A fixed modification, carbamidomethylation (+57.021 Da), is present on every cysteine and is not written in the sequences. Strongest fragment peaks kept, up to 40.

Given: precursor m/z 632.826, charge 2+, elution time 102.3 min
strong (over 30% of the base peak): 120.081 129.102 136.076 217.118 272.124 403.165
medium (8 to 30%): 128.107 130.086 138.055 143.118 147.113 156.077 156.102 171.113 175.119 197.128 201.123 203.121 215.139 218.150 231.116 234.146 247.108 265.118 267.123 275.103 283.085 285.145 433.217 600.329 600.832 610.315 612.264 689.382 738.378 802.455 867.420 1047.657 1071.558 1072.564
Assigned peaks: 147.113 [y1]; 218.150 [y2]; 610.315 [y5]; 738.378 [y6]; 867.420 [y7]; 156.102 [b1]; 285.145 [b2]; 129.102 [y1-H2O]; 130.086 [y1-NH3]; 201.123 [y2-NH3]; 128.107 [a1]; 136.076 [imm. Y]
Match: (+42.01)-LELEQTYQAK, probability 90%
Matched intensity: 29%; Backbone bonds with an ion: 7 of 9; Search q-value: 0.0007; Protein: Lamin-B2 (LMNB2, Q03252); Residues: 276-285; Protein's organism: Homo sapiens; Measured neutral mass: 1263.637 Da

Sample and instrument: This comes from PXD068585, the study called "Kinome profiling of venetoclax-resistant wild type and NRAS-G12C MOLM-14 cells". Taxon: Homo sapiens. The sample: strain: MOLM-14; material: cells; genotype: NRAS G12C; extract: multiplexed kinase inhibitor bead enrichment. Protein digestion was performed with trypsin. Which instrument and fragmentation? Q Exactive HF and HCD.